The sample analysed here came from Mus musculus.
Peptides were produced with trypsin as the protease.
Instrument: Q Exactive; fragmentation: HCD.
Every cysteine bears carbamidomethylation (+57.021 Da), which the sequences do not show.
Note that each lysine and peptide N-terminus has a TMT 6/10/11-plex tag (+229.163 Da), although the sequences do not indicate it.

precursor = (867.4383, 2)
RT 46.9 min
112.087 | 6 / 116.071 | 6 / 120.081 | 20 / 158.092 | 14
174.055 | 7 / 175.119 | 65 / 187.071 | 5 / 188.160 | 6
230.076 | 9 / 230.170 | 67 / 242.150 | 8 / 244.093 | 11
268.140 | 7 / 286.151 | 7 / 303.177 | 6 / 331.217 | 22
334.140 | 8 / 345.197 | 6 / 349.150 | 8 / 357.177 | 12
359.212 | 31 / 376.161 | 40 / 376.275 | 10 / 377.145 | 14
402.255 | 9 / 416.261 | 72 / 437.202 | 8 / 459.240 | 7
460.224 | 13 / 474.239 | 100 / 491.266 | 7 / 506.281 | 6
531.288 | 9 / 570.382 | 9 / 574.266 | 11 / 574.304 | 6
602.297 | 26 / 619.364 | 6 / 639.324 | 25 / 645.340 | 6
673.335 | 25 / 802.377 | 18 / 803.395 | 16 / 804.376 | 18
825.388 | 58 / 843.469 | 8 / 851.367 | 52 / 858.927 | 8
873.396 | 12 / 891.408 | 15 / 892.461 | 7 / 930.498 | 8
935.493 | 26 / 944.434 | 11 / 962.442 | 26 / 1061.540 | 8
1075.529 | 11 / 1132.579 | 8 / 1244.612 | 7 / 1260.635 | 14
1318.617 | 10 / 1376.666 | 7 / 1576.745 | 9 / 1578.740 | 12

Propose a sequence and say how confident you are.
EDQAMSAIQDLQR
Match confidence: 99%
Next best: none close

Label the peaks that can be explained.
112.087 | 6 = imm R-NH3 / 116.071 | 6 = none / 120.081 | 20 = none / 158.092 | 14 = y1-NH3
174.055 | 7 = none / 175.119 | 65 = y1 / 187.071 | 5 = none / 188.160 | 6 = none
230.076 | 9 = none / 230.170 | 67 = tag ion / 242.150 | 8 = internal-IQ / 244.093 | 11 = internal-DQ
268.140 | 7 = none / 286.151 | 7 = y2-NH3 / 303.177 | 6 = y2 / 331.217 | 22 = a1
334.140 | 8 = none / 345.197 | 6 = none / 349.150 | 8 = none / 357.177 | 12 = internal-IQD
359.212 | 31 = b1 / 376.161 | 40 = none / 376.275 | 10 = none / 377.145 | 14 = none
402.255 | 9 = none / 416.261 | 72 = y3 / 437.202 | 8 = none / 459.240 | 7 = none
460.224 | 13 = none / 474.239 | 100 = b2 / 491.266 | 7 = none / 506.281 | 6 = none
531.288 | 9 = y4 / 570.382 | 9 = none / 574.266 | 11 = none / 574.304 | 6 = a3
602.297 | 26 = b3 / 619.364 | 6 = none / 639.324 | 25 = none / 645.340 | 6 = a4
673.335 | 25 = b4 / 802.377 | 18 = none / 803.395 | 16 = none / 804.376 | 18 = b5
825.388 | 58 = none / 843.469 | 8 = y7 / 851.367 | 52 = none / 858.927 | 8 = prec-NH3^2
873.396 | 12 = b6-H2O / 891.408 | 15 = b6 / 892.461 | 7 = none / 930.498 | 8 = y8
935.493 | 26 = none / 944.434 | 11 = b7-H2O / 962.442 | 26 = b7 / 1061.540 | 8 = y9
1075.529 | 11 = b8 / 1132.579 | 8 = y10 / 1244.612 | 7 = none / 1260.635 | 14 = y11
1318.617 | 10 = b10 / 1376.666 | 7 = none / 1576.745 | 9 = none / 1578.740 | 12 = none